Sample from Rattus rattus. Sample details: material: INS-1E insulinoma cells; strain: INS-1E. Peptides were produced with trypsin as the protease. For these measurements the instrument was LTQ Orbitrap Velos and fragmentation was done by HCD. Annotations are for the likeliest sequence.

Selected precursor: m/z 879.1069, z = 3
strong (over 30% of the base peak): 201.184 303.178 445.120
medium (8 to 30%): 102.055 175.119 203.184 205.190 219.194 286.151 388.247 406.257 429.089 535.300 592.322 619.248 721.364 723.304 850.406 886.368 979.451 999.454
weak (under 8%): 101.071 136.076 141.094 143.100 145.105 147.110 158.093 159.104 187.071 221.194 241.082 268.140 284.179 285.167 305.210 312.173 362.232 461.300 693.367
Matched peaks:
  303.178 y2
  175.119 y1
  721.364 b4
  286.151 y2-NH3
  886.368 y6
  535.300 b2
  850.406 b5
  619.248 y4-NH3
  999.454 y7
  723.304 y5
  406.257 b1
  979.451 b6
  102.055 imm E
  592.322 b3
  285.167 y2-H2O
  693.367 a4
  187.071 int(EG)
  136.076 imm Y
  101.071 imm Q
  158.093 y1-NH3
  305.210 intact tag
Assignment: [+304.2054]-TEGEEEQPK[+304.2054]LYSW[+31.9898]DQR
Confidence: highly likely, 85%
Not ruled out: anything else (less likely, 15%)
Modifications: an iTRAQ 8-plex tag on the N-terminus, an iTRAQ 8-plex tag on K9 and dioxidation on W13
Formula: C100[13C]14H175N29[15N]2O40
Calculated mass: 2634.3023 Da
Bond coverage: 11 of 15
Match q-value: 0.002
Order taken from the database: Q7-K9, S12-D14